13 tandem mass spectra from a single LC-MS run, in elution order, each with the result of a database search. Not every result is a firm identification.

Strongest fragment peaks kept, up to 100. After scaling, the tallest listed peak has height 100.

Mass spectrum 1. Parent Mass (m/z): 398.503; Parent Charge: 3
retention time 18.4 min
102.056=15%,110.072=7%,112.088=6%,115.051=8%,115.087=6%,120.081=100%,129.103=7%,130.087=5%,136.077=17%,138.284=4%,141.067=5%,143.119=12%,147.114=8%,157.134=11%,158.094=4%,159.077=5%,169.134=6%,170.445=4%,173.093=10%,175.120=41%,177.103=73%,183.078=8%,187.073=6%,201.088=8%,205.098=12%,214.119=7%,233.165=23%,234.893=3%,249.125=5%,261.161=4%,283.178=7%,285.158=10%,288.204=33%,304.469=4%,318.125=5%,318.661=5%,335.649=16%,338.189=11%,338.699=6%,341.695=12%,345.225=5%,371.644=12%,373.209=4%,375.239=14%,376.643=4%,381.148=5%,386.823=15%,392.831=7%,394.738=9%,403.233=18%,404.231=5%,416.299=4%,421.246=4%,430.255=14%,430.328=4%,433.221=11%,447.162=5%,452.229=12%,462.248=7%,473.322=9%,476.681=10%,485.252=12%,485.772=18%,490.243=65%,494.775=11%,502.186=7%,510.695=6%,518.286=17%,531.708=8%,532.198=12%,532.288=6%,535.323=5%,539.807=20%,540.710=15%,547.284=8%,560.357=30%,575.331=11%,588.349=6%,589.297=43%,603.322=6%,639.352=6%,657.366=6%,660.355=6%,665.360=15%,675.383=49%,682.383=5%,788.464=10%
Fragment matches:
- y1 +R, 175.120
- y2 +Y, 338.189
- y3 +N, 452.229
- y5 2+ +FD(+37.95), 376.643
- y7 2+ +AE, 476.681
- y7 3+, 318.125
- y8 2+ +Q, 540.710
- b5, 589.297
- y1-NH3, 158.094
- y8-H2O 2+, 531.708
- y8-NH3 2+, 532.198
- prec-NH3 3+, 392.831
- immonium E, 102.056
- immonium R-NH3, 112.088
- immonium F, 120.081
- immonium Y, 136.077
First choice: LQAEFDNYR and a calcium ion in place of two protons (+37.947 Da), position not fixed by the fragments
Est. probability: 90%

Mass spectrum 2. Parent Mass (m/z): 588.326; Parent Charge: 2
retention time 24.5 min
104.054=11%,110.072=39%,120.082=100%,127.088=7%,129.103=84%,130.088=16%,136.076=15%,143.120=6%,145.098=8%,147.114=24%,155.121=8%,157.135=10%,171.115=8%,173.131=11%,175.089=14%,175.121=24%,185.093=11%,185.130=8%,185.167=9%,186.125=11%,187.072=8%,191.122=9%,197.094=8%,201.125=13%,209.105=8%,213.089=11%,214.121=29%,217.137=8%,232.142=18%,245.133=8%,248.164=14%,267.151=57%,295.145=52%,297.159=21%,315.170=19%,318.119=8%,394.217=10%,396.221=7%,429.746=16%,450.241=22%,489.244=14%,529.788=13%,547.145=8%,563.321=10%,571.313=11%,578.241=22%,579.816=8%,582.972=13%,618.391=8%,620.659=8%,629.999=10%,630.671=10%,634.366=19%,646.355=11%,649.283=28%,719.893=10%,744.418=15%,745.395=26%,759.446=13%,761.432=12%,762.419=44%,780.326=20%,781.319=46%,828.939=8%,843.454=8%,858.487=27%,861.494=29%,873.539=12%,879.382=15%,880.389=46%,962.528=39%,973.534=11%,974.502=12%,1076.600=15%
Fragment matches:
- y1 +K, 147.114
- y2 +T, 248.164
- y3 +W(+15.99), 450.241
- y4 +L, 563.321
- y5 +A, 634.366
- y6 +Q, 762.419
- y7 +V, 861.494
- y8 +T, 962.528
- y9 +N, 1076.600
- b2 +VN, 214.121
- b3 +T, 315.170
- y1-H2O, 129.103
- y1-NH3, 130.088
- y6-H2O, 744.418
- y6-NH3, 745.395
- y9-H2O 2+, 529.788
- b2-NH3, 197.094
- b3-H2O, 297.159
- a2, 186.125
- prec-NH3 2+, 579.816
First choice: VNTVQALW(+15.99)TK
Est. probability: 90%
Elemental formula: C53H86N14O16
Bonds covered: 9 of 9
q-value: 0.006
Stretches of unproven order: none

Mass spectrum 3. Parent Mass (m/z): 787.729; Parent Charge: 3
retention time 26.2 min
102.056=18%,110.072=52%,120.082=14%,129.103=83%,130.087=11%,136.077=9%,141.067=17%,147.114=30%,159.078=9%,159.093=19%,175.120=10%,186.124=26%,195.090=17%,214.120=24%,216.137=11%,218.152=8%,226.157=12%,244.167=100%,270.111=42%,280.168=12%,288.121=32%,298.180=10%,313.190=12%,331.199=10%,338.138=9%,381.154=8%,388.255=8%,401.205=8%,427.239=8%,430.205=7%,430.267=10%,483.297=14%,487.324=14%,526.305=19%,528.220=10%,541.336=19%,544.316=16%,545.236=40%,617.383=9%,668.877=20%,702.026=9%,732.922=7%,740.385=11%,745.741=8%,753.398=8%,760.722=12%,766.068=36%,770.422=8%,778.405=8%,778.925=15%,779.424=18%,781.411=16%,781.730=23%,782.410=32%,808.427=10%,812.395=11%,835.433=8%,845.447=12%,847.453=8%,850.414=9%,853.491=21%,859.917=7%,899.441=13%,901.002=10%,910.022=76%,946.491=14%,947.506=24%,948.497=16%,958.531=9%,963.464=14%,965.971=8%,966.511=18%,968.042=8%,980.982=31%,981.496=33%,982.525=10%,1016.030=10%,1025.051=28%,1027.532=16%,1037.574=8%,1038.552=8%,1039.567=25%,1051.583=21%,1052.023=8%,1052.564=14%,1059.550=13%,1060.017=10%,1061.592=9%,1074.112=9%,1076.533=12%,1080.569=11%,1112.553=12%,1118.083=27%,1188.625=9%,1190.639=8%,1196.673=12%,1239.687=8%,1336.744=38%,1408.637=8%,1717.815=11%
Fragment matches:
- y1 +K, 147.114
- y2 +P, 244.167
- y3 +S, 331.199
- y4 +V, 430.267
- b2 +HG, 195.090
- b4 +AD, 381.154
- b5 +F, 528.220
- b7 +VL, 740.385
- b14 2+, 753.398
- b17 2+ +YM(+15.99)D, 965.971
- y1-H2O, 129.103
- y1-NH3, 130.087
- y2-H2O, 226.157
- y3-H2O, 313.190
- y17-H2O 2+, 981.496
- b16-H2O 2+, 899.441
- prec-CH4SO 3+, 766.068
- prec-H2O 3+, 781.411
- prec-NH3 3+, 781.730
- immonium H, 110.072
- immonium F, 120.082
- immonium Y, 136.077
First choice: HGADFVLVAPNRIDYM(+15.99)DVSPK isolated at M+1
Est. probability: 35%
Alternatives: HGADFVLVAPN(+0.98)RIDYM(+15.99)DVSPK, probability 35%

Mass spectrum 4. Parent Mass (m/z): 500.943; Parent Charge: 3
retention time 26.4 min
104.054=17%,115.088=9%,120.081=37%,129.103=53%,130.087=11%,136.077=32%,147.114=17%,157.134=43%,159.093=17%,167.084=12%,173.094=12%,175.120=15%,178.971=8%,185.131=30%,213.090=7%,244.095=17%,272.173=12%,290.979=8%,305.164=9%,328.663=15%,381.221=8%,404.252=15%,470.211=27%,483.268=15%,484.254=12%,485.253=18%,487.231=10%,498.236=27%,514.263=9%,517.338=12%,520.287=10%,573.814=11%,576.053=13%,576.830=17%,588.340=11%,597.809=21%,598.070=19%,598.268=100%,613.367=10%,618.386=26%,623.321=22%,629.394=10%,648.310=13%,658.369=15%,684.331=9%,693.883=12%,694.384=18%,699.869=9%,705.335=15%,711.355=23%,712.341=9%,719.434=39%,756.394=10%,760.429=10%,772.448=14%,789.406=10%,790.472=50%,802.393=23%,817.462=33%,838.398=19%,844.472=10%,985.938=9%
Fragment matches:
- y1 +K, 147.114
- y3 +KE, 404.252
- y4 +L, 517.338
- y5 +T, 618.386
- y6 +T, 719.434
- y7 +A, 790.472
- b4, 470.211
- b5 +Q, 598.268
- b6 +I, 711.355
- y1-H2O, 129.103
- y1-NH3, 130.087
- immonium M, 104.054
First choice: QMLD(-18.01)QIATTLKEK
Est. probability: 75%

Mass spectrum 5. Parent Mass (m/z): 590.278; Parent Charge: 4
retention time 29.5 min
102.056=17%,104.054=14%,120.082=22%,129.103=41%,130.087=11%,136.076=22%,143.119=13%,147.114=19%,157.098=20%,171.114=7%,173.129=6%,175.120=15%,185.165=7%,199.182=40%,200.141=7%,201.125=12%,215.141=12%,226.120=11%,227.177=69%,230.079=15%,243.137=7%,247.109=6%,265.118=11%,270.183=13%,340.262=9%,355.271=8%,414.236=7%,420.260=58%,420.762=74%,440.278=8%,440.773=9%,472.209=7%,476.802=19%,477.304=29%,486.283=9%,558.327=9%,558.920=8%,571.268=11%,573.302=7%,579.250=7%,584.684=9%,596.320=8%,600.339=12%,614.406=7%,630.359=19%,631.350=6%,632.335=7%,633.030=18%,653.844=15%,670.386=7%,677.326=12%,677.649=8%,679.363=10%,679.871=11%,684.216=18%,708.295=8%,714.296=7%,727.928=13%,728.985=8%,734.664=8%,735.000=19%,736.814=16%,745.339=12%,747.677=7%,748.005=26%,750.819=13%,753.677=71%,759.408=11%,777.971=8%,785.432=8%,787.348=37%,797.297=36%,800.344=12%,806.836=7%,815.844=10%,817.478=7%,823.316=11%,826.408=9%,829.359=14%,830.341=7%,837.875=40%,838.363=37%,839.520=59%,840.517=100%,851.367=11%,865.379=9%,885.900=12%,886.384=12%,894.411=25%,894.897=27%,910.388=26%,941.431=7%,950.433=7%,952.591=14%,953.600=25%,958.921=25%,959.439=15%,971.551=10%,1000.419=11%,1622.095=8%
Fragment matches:
- y1 +K, 147.114
- y6, 630.359
- y15 2+, 787.348
- y16 2+ +T, 837.875
- y17 2+ +L, 894.411
- y18 2+ +E, 958.921
- b2 +VG, 157.098
- b6, 571.268
- y1-NH3, 130.087
- y4-NH3, 414.236
- y16-NH3 2+, 829.359
- y17-NH3 2+, 885.900
- y18-NH3 2+, 950.433
- a2, 129.103
- immonium E, 102.056
- immonium M, 104.054
- immonium F, 120.082
First choice: VGGDLELTGGQAMFGQEAQNGIK with a calcium ion in place of two protons (+37.947 Da); the site is not settled
Est. probability: 40%

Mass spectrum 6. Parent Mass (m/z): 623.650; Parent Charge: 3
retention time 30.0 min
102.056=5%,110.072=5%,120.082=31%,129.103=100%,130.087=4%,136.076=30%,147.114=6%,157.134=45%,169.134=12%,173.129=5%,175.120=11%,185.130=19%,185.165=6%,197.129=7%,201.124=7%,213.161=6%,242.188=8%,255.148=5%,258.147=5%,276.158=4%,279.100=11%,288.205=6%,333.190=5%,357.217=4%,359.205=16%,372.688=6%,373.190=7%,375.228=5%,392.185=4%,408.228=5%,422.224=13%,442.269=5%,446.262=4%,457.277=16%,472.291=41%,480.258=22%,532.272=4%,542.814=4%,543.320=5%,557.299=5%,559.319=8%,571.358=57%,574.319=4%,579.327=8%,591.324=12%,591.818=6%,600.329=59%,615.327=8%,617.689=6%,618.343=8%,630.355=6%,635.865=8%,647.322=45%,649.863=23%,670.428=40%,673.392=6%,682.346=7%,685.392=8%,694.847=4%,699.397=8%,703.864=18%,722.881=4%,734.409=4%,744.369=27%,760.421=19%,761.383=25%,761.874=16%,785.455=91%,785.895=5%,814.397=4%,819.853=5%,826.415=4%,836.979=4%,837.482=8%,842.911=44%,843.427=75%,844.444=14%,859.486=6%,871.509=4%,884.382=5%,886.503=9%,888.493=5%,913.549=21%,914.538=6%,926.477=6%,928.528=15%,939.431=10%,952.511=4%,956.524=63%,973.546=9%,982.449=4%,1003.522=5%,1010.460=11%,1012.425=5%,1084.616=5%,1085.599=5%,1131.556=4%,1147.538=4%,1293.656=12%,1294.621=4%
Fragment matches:
- y1 +K, 147.114
- y2 +E, 276.158
- y3 +V, 375.228
- y4 +A, 446.262
- y5 +Q, 574.319
- y6 +V, 673.392
- y7 +S, 760.421
- y8 +V, 859.486
- y12, 1293.656
- y12 2+, 647.322
- y13 2+ +L, 703.864
- y14 2+ +D, 761.383
- y15 2+ +Y, 842.911
- b2 +AL, 185.130
- b8, 939.431
- b9 +A, 1010.460
- y1-H2O, 129.103
- y1-NH3, 130.087
- y2-H2O, 258.147
- y3-H2O, 357.217
- y5-NH3, 557.299
- y10-H2O 2+, 532.272
- y13-H2O 2+, 694.847
- a2, 157.134
- internal LYD, 392.185
- immonium E, 102.056
- immonium Y, 136.076
First choice: ALYDLPDEAVSVQAVEK plus a sodium ion in place of a proton (+21.982 Da), site not determined
Est. probability: 90%

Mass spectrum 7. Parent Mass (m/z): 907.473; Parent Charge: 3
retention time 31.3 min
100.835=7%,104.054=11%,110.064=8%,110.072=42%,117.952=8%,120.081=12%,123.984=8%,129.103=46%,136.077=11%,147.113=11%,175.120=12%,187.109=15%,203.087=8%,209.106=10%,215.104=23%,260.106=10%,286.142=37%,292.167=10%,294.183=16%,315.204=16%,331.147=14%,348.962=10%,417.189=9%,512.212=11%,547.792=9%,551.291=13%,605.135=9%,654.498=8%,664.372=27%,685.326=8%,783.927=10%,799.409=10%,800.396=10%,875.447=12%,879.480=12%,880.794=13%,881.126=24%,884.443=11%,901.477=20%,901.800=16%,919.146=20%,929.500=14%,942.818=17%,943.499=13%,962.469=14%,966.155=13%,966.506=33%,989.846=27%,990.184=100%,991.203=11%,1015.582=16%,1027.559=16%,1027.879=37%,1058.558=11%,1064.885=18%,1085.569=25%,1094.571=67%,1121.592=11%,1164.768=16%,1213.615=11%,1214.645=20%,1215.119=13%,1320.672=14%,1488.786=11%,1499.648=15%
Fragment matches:
- y1 +K, 147.113
- y2 +F, 294.183
- y8, 884.443
- y10 +PI, 1094.571
- y10 2+, 547.792
- y23 2+, 1214.645
- b2 +KY, 292.167
- b5 +TSA, 551.291
- b6 +L, 664.372
- b8 +PN, 875.447
- b14, 1488.786
- b23 2+, 1213.615
- y1-H2O, 129.103
- prec-NH3 3+, 901.477
- internal GDL, 286.142
- internal PNQGD, 512.212
- immonium M, 104.054
- immonium H, 110.072
- immonium F, 120.081
- immonium Y, 136.077
First choice: KYTSALPNQGDLSLHPIGTGPFMFK isolated at M+1
Est. probability: 65%
Alternatives: KYTSALPN(+0.98)QGDLSLHPIGTGPFMFK, probability 20%

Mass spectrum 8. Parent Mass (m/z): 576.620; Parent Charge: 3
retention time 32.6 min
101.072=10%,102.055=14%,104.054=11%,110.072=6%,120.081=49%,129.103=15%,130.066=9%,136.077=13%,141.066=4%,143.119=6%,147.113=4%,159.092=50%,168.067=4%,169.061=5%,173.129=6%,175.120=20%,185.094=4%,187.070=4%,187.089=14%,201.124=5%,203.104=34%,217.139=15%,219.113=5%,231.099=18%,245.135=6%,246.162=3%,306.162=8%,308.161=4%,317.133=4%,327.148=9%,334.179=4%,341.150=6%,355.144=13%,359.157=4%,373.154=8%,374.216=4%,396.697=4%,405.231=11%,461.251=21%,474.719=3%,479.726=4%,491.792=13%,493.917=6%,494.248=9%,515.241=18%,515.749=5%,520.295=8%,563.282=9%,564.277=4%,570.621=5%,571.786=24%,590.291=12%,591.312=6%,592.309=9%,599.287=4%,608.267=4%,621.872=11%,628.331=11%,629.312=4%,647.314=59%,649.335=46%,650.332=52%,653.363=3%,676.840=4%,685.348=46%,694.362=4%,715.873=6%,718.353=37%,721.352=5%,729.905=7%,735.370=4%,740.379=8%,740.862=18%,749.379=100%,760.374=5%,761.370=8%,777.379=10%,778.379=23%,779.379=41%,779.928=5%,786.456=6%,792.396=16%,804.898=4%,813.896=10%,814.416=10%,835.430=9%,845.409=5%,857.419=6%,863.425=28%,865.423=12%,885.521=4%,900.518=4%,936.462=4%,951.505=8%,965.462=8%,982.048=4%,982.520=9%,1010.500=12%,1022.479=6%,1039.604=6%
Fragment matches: nothing assigned
First choice: no confident match

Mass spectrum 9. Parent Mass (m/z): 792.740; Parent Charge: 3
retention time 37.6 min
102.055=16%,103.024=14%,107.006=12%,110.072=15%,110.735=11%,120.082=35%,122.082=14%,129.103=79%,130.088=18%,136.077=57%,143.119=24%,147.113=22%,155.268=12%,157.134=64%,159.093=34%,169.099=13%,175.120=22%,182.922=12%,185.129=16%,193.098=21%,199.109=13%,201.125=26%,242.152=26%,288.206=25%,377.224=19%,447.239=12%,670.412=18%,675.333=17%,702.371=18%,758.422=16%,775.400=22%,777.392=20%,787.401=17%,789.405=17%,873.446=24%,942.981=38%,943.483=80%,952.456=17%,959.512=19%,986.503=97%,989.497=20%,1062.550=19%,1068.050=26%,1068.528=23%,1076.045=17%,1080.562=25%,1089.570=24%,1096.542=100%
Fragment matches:
- y1 +R, 175.120
- y2 +I, 288.206
- y5 +RPE, 670.412
- y12 2+, 758.422
- y16 2+, 942.981
- y17 2+ +S, 986.503
- y18 2+ +Y, 1068.050
- y19 2+ +G, 1096.542
- b2 +AL, 185.129
- b3 +G, 242.152
- a2, 157.134
- immonium E, 102.055
- immonium F, 120.082
- immonium Y, 136.077
- y16 2+ M+1, 943.483
First choice: ALGYSSN(-17.03)GQILELFDDRPEIR
Est. probability: 25%
Alternatives: ALGYSSNGQ(-17.03)ILELFDDRPEIR, probability 15%

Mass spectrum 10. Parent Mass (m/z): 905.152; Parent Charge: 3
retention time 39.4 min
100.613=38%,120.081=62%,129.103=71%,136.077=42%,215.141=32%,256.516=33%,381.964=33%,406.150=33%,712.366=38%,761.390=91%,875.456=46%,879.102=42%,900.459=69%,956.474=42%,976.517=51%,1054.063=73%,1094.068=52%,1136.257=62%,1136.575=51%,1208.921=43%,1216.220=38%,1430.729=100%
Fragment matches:
- y7, 761.390
- b19 2+, 976.517
First choice: KLGANIGINSSLDDPIETLNSLTNGR isolated at M+1
Est. probability: 35%
Alternatives: KLGANIGINSSLDDPIETLNSLTN(+0.98)GR, probability 10%

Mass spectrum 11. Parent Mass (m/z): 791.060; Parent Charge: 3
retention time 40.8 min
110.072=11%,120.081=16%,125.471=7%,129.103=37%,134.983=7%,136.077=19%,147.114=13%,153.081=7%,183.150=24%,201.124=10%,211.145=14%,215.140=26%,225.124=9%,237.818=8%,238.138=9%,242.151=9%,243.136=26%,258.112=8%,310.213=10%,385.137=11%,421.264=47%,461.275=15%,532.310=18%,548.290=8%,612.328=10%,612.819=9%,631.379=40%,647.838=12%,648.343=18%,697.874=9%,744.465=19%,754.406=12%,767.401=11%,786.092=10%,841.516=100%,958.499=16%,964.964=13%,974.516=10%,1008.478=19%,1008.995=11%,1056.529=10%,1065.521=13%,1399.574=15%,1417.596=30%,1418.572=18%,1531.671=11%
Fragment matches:
- y1 +K, 147.114
- y5, 461.275
- y6 +A, 532.310
- y7 +V, 631.379
- y8 +I, 744.465
- y9 +P, 841.516
- y9 2+, 421.264
- y15 2+, 754.406
- y18 2+ +EYE, 964.964
- y19 2+ +S, 1008.478
- b2 +EL, 243.136
- b12, 1417.596
- y1-H2O, 129.103
- y20-NH3 2+, 1056.529
- b2-H2O, 225.124
- b12-H2O, 1399.574
- a2, 215.140
- internal IP-CO, 183.150
- internal LS, 201.124
- internal IP, 211.145
- internal PIV, 310.213
- immonium F, 120.081
- immonium Y, 136.077
First choice: ELLSEYEFPGDDIPIVAGSGLK plus a sodium ion in place of a proton (+21.982 Da), site not determined
Est. probability: 90%

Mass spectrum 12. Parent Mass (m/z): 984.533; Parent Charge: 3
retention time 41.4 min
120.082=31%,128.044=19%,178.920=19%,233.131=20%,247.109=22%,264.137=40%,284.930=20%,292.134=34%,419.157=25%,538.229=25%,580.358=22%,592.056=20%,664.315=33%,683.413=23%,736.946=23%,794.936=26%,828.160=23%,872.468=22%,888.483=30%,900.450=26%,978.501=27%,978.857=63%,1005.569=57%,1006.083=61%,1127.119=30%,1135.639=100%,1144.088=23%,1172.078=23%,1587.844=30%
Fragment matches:
- y14, 1587.844
- y18 2+, 1005.569
- y20 2+ +PY, 1135.639
- b2 +QY, 292.134
- y20-NH3 2+, 1127.119
- b4-NH3, 419.157
- b6-H2O, 664.315
- a2, 264.137
- prec-NH3 3+, 978.857
- internal PYPVLL, 683.413
- immonium F, 120.082
First choice: QYSGFVPYPVLLN(+0.98)GQKVNTVQALWTK
Est. probability: 40%
Alternatives: QYSGFVPYPVLLNGQKVN(+0.98)TVQALWTK, probability 5%

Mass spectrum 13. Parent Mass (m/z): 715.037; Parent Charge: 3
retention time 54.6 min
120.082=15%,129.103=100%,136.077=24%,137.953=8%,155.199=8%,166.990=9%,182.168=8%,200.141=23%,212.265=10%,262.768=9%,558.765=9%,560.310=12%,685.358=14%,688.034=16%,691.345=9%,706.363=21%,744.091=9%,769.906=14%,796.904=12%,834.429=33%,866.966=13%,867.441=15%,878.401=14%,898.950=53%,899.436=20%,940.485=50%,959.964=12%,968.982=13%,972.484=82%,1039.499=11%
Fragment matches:
- y14 2+, 769.906
- y15 2+ +E, 834.429
- y16 2+ +E, 898.950
- y17 2+ +F, 972.484
- b2 +AK, 200.141
- y17-CH4SO 2+, 940.485
- immonium F, 120.082
First choice: AKFEELIADLIEATM(+15.99)GPTR plus a sodium ion in place of a proton (+21.982 Da), site not determined
Est. probability: 40%

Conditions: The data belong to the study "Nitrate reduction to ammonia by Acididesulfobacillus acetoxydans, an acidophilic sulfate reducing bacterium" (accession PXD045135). Derived from Acididesulfobacillus acetoxydans. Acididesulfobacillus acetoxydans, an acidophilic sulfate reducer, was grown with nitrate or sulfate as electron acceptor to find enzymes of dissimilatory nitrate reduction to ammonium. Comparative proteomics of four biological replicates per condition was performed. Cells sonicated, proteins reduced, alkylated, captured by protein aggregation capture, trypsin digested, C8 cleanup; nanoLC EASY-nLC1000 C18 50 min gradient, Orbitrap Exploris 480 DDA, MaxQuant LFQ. Sample conditions: strain: DSM 29876; material: cells; medium: anoxic basal medium with glycerol and yeast extract; time: mid-exponential phase; treatment: nitrate as electron acceptor (20 mM nitrate). Enzymatic digestion was performed using trypsin. Acquired on Orbitrap Exploris 480 with HCD.